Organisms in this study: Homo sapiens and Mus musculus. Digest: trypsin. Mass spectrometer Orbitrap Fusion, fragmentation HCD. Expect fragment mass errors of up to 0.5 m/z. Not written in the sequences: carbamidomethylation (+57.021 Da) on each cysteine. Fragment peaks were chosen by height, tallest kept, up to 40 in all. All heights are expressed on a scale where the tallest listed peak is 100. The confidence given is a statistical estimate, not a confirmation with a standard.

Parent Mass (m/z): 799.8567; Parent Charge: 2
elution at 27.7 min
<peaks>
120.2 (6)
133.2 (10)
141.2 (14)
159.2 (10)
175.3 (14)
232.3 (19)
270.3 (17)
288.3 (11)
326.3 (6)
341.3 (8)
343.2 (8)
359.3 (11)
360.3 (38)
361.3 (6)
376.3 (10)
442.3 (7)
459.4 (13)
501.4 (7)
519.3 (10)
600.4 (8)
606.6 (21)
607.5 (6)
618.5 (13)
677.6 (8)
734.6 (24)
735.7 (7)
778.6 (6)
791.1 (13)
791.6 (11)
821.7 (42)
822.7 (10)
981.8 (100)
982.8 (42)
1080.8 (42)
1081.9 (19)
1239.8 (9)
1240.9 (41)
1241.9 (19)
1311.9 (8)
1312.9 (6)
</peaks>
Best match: GTEACVCSGAFVGQR (confidence 99%)
Molecular formula: C64H103N21O23S2
Calculated mass: 1597.6977 Da
Mass error: +0.7 ppm
Protein match: Neurogenic locus notch homolog protein 1 (Notch1, Q01705)
Position in protein: 42-56
Precursor neutral mass: 1597.699 Da
Cleavage: one end was not made by the enzyme
Peaks accounted for:
<peaks>
120.2 (6) = immonium F
133.2 (10) = unassigned
141.2 (14) = b2-H2O
159.2 (10) = b2
175.3 (14) = y1
232.3 (19) = unassigned
270.3 (17) = b3-H2O
288.3 (11) = b3
326.3 (6) = unassigned
341.3 (8) = b4-H2O
343.2 (8) = unassigned
359.3 (11) = b4
360.3 (38) = y3
361.3 (6) = y3 iso1
376.3 (10) = unassigned
442.3 (7) = y4-NH3
459.4 (13) = y4
501.4 (7) = b5-H2O
519.3 (10) = b5
600.4 (8) = b6-H2O
606.6 (21) = y5
607.5 (6) = y5 iso1
618.5 (13) = b6
677.6 (8) = y6
734.6 (24) = y7
735.7 (7) = y7 iso1
778.6 (6) = b7
791.1 (13) = parent-H2O++
791.6 (11) = unassigned
821.7 (42) = y8
822.7 (10) = y8 iso1
981.8 (100) = y9
982.8 (42) = y9 iso1
1080.8 (42) = y10
1081.9 (19) = y10 iso1
1239.8 (9) = b12
1240.9 (41) = y11
1241.9 (19) = y11 iso1
1311.9 (8) = y12
1312.9 (6) = y12 iso1
</peaks>